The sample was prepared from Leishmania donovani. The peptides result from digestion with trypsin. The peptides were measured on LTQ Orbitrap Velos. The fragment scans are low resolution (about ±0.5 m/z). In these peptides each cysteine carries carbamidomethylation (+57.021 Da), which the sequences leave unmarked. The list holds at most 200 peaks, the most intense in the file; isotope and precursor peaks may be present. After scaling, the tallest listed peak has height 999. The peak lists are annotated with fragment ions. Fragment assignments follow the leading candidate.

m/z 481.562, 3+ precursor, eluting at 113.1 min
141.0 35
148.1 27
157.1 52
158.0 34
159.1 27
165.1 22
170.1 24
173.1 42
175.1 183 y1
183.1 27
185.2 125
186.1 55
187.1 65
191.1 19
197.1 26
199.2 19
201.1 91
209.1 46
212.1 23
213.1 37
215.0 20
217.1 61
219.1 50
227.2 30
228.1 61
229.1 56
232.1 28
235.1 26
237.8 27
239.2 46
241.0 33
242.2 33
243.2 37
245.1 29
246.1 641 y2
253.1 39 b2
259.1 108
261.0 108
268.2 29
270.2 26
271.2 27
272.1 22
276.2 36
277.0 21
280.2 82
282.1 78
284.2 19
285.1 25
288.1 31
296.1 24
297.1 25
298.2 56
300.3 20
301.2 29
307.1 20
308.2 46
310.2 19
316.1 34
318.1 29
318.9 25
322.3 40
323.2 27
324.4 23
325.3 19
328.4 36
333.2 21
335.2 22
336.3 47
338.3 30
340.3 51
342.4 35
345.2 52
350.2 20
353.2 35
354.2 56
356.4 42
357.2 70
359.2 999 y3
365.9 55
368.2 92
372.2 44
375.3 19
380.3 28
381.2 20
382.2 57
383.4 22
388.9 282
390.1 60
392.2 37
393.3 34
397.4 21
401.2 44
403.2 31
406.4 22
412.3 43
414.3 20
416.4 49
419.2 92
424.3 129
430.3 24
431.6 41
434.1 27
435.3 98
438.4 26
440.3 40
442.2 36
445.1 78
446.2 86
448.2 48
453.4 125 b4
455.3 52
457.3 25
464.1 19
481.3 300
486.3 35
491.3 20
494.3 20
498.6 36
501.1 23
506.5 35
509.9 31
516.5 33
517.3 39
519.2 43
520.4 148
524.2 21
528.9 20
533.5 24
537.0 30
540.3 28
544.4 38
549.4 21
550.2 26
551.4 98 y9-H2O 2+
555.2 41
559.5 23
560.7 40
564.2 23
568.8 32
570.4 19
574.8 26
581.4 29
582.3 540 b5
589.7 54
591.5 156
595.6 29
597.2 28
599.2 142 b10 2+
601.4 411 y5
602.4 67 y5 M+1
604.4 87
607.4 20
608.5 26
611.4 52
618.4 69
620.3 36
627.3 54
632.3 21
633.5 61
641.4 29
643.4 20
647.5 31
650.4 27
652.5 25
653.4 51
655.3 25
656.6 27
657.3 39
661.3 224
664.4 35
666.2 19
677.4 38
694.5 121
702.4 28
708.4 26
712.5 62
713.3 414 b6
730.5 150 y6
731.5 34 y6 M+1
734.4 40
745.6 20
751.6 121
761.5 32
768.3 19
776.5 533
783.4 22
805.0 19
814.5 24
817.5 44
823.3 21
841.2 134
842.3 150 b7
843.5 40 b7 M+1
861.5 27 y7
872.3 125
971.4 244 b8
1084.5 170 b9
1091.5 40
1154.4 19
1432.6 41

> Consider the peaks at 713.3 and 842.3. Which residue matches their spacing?
A gap of 129.0 fits glutamate (E), residue mass 129.0.

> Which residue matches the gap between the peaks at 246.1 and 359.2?
The separation is 113.1, consistent with leucine or isoleucine (L/I) at residue mass 113.1.

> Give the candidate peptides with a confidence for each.
#1 HDAEEMEELLAR - 0.99

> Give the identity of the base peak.
m/z 359.2 corresponds to y3, i.e. the last 3 residues (LAR), charge 1+.

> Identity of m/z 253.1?
Ion: b2. m/z: 253.1. Corresponds to the first 2 residues (HD), charge 1+.

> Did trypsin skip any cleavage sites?
There are none.